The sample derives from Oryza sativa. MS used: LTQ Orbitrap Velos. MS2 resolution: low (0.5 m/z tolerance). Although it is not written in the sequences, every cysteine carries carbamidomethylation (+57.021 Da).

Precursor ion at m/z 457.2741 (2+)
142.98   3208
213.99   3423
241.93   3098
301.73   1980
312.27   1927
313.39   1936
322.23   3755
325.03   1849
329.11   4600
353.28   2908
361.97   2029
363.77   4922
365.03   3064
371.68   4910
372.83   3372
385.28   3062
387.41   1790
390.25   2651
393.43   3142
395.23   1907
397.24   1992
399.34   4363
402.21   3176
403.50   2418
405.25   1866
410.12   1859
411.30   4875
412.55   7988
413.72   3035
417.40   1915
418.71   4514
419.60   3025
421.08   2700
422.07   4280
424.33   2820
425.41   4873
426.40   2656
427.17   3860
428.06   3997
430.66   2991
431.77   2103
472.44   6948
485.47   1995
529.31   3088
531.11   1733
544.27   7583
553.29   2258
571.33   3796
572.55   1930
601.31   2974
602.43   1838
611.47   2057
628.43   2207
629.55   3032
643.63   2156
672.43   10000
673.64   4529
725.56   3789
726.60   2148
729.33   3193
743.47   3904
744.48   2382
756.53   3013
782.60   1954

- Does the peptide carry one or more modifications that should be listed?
  Yes. What should be reported: acetylation on K9.

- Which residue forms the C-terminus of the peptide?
  It is lysine (K).

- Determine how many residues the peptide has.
  The peptide is 9 residues long.

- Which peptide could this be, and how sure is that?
  GLAKNGAIK[Acetyl] (probable)

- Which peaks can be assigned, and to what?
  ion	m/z
y(6)	672.43
y(5)	544.27
y(7)	743.47
b(8)	725.56
a(3)	213.99
b(4)-NH3	353.28
y(7) isotope	744.48
b(8) isotope	726.60

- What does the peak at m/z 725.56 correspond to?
  That's b(8) at m/z 725.56, in other words the first 8 residues (GLAKNGAI), charge 1+.

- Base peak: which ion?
  It is y(6) at m/z 672.43: the last 6 residues (KNGAIK), charge 1+.

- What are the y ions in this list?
  y5, y6 and y7.

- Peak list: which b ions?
  b8.